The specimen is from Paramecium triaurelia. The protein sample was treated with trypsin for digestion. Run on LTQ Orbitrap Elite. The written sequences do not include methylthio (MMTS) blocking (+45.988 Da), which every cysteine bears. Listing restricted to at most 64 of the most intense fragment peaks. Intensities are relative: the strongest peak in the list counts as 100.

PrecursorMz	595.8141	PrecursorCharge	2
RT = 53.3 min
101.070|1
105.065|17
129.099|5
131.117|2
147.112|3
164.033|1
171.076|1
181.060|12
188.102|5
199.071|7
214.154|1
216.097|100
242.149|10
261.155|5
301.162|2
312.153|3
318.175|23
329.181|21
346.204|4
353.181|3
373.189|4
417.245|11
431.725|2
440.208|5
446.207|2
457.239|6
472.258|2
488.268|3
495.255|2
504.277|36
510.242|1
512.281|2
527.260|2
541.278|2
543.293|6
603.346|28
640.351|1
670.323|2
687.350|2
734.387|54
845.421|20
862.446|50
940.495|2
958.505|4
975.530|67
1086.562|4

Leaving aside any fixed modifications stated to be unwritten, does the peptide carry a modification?
No, none.

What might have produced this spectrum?
SQLQMVSVGNK
Estimated confidence: high, 99%

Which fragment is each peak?
147.112 -> y1; 261.155 -> y2; 318.175 -> y3; 417.245 -> y4; 504.277 -> y5; 603.346 -> y6; 734.387 -> y7; 862.446 -> y8; 431.725 -> y8²⁺; 975.530 -> y9; 488.268 -> y9²⁺; 216.097 -> b2; 329.181 -> b3; 457.239 -> b4; 687.350 -> b6; 845.421 -> y8-NH3; 958.505 -> y9-NH3; 1086.562 -> y10-NH3; 543.293 -> y10-H2O²⁺; 199.071 -> b2-NH3; 312.153 -> b3-NH3; 440.208 -> b4-NH3; 670.323 -> b6-NH3; 188.102 -> a2; 214.154 -> int QL-CO; 242.149 -> int QL; 373.189 -> int LQM; 446.207 -> int QMVS; 472.258 -> int LQMV; 101.070 -> imm(Q)

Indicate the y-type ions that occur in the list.
y1, y2, y3, y4, y5, y6, y7, y8 and y9.

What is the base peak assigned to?
It is b2 at m/z 216.097: the first 2 residues (SQ), charge 1+.

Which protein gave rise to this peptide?
Uncharacterized protein (POCTA_138.1.T0710179, A0A8S1VPL6, Paramecium octaurelia), residues 118 to 128; it is shared, with other genes numbering 1.

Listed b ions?
b2, b3, b4 and b6.